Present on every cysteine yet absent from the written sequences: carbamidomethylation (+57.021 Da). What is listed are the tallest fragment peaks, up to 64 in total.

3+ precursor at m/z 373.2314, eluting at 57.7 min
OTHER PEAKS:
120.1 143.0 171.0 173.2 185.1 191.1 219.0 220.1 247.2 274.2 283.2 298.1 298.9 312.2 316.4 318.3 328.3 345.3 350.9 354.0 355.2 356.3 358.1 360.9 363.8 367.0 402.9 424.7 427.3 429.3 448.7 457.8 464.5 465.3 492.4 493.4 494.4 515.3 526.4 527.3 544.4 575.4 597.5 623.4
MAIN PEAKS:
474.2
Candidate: GLVDK(+8.01)DTLIK(+8.01)
Assignment confidence: 98%
Elemental formula: C37[13C]12H88N8[15N]4O16; Calculated mass: 1116.6725 Da; Error: -0.1 ppm; Backbone bonds with an ion: 2 of 9; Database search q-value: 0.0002; Protein: Putative 2-hydroxyacid dehydrogenase SAV2305 (SAV2305, Q99RW8); Observed mass: 1116.672 Da; Residues whose order the peaks leave open: G1-L2, D4-K10
Fragment assignments:
| m/z | ion |
|---|---|
| 424.7 | y7 2+ |
| 474.2 | y8 2+ |
| 171.0 | b2 |
| 143.0 | a2 |

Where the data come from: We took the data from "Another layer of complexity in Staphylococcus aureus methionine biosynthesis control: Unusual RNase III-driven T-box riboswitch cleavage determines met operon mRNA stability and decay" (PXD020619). Sampled organism(s): Staphylococcus aureus subsp. aureus str. Newman. Digestion: trypsin. Fragmentation used: CID. MS2 resolution: low (0.5 m/z tolerance).